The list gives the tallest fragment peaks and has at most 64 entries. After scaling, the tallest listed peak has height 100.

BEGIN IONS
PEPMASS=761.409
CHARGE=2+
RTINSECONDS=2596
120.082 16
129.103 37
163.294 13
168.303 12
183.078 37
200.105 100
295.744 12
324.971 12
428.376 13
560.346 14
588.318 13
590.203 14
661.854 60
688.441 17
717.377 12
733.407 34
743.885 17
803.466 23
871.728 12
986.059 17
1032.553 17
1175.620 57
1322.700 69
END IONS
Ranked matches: {"AQFGSDLDKATQLK": 0.90}
Modifications: none; Elemental formula: C66H108N18O23; Calculated monoisotopic mass: 1520.7835 Da; Intensity explained: 72%; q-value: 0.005; From protein: ATP synthase subunit alpha (atpA, A0A4P6HP40); Neutral mass: 1520.803 Da; Peptide ends: one end was not made by the enzyme; Order not fixed by the main ion series: A1-Q2, G4-L7, A10-K14
Ions assigned: 200.105 b2; 1322.700 y12; 661.854 y12 2+; 1175.620 y11; 129.103 y1-H2O; 183.078 b2-NH3; 803.466 y7; 688.441 y6; 120.082 immonium F; 560.346 y5; 588.318 y11 2+; 717.377 y13-NH3 2+

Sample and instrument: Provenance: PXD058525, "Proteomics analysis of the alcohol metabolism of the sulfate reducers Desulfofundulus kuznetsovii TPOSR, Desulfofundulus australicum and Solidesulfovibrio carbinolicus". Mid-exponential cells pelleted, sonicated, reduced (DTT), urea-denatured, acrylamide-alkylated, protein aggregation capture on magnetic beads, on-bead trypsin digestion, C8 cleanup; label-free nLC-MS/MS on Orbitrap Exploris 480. Sample details: material: cells; genotype: wild type; treatment: electron donor: ethanol; dose: 20 mM; medium: sulfate basal medium with cobalt and vitamin B12; time: mid-exponential phase. The sample was digested using trypsin. Instrument: Orbitrap Exploris 480; fragmentation: HCD.